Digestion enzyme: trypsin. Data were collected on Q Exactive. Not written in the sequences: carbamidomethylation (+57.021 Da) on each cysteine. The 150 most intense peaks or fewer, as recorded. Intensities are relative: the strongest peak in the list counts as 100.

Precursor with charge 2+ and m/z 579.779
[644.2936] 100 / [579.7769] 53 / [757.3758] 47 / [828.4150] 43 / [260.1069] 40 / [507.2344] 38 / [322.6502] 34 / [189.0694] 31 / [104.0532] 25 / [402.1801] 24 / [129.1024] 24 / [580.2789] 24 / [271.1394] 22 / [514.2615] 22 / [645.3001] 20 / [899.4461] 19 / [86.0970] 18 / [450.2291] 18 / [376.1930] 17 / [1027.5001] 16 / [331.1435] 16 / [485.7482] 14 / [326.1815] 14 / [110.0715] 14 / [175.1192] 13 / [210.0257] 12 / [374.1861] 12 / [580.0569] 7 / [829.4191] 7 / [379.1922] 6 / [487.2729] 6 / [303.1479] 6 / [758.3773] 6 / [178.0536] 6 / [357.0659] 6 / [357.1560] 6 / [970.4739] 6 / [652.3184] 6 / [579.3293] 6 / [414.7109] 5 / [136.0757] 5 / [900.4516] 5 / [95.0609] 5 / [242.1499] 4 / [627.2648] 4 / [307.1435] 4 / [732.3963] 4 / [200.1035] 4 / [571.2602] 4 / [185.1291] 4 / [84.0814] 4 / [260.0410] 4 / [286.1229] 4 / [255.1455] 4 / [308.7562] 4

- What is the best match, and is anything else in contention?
  MGAAAIHMSNR
P(correct): 99%

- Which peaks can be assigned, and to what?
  [(644.2936, "y5"), (579.7769, "p²⁺"), (757.3758, "y6"), (828.4150, "y7"), (260.1069, "b3"), (507.2344, "y4"), (322.6502, "y5²⁺"), (189.0694, "b2"), (104.0532, "imm M"), (402.1801, "b5"), (580.2789, "p²⁺ 13C"), (271.1394, "GAAA internal"), (514.2615, "y10²⁺"), (645.3001, "y5 13C"), (899.4461, "y8"), (86.0970, "imm L/I"), (450.2291, "y8²⁺"), (376.1930, "y3"), (331.1435, "b4"), (485.7482, "y9²⁺"), (110.0715, "imm H"), (175.1192, "y1"), (374.1861, "a5"), (829.4191, "y7 13C"), (379.1922, "y6²⁺"), (303.1479, "a4"), (758.3773, "y6 13C"), (652.3184, "b7"), (414.7109, "y7²⁺"), (900.4516, "y8 13C"), (627.2648, "y5-NH3"), (200.1035, "GAA internal"), (571.2602, "p-NH3²⁺"), (185.1291, "AI internal")]

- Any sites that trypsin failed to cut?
  No, none.

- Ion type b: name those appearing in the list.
  b2, b3, b4, b5 and b7.